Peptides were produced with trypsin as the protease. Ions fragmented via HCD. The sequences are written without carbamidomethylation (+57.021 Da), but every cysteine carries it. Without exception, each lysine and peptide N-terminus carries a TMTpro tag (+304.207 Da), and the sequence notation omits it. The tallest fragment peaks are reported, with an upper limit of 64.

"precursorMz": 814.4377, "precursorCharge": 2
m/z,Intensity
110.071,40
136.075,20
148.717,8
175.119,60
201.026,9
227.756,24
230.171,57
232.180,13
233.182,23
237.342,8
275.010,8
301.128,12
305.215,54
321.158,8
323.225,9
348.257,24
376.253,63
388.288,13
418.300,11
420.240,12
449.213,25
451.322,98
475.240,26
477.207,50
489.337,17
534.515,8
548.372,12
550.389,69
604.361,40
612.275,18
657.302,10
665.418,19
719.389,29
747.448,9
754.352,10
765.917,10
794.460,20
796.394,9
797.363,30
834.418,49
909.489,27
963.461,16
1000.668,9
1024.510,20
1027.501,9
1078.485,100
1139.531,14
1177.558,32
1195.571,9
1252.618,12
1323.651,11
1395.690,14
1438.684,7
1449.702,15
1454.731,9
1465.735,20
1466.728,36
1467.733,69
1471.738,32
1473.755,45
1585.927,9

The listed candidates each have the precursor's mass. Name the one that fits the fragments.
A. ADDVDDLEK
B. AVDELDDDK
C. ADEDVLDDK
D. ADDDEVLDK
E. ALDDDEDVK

It is E, ALDDDEDVK. Matched b and y ions: 4 for A, 7 for B, 6 for C, 4 for D and 16 for E.

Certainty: secure
Annotated peaks: tag ion = 305.215; a1 = 348.257; b1 = 376.253; y1 = 451.322; b2 = 489.337; y2 = 550.389; b3 = 604.361; y3 = 665.418; b4 = 719.389; y4 = 794.460; b5 = 834.418; y5 = 909.489; b6 = 963.461; y6 = 1024.510; b7 = 1078.485; y7 = 1139.531; b8 = 1177.558; y8 = 1252.618